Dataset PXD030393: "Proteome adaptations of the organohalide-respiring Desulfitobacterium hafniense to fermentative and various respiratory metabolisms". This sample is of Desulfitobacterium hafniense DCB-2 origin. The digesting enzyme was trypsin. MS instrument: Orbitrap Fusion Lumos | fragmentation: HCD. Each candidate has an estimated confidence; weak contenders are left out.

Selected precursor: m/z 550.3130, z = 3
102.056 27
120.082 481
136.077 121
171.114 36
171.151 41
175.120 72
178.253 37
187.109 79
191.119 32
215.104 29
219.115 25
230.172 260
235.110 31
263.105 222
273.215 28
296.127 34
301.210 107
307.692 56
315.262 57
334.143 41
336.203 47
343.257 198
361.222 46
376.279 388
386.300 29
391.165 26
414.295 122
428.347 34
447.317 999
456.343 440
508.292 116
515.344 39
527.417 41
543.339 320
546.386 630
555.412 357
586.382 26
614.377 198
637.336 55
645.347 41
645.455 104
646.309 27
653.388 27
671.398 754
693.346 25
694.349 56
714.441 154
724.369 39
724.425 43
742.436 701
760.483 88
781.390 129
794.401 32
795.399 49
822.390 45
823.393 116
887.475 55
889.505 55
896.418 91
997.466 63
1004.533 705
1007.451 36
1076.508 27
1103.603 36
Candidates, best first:
1. (+229.16)-ILVPTDGSEFSVR (prob. 99%)
PTMs: a TMT 6/10/11-plex tag on the N-terminus
Monoisotopic mass: 1647.9035 Da
Error: +8.3 ppm
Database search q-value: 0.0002
From protein: UspA domain protein (Dhaf_0384, B8G1S8)
Taxon: Desulfitobacterium hafniense
Neutral mass: 1647.917 Da
Identified fragments: Imm-E at 102.06, Imm-F at 120.08, y1 at 175.12, tag ion at 230.17, a1 at 315.26, b1 at 343.26, y3 at 361.22, a2 at 428.35, b2 at 456.34, y4 at 508.29, a3 at 527.42, b3 at 555.41, y5 at 637.34, y6 at 724.37, y7 at 781.39, y8 at 896.42, y9 at 997.47, y10-H2O at 1076.51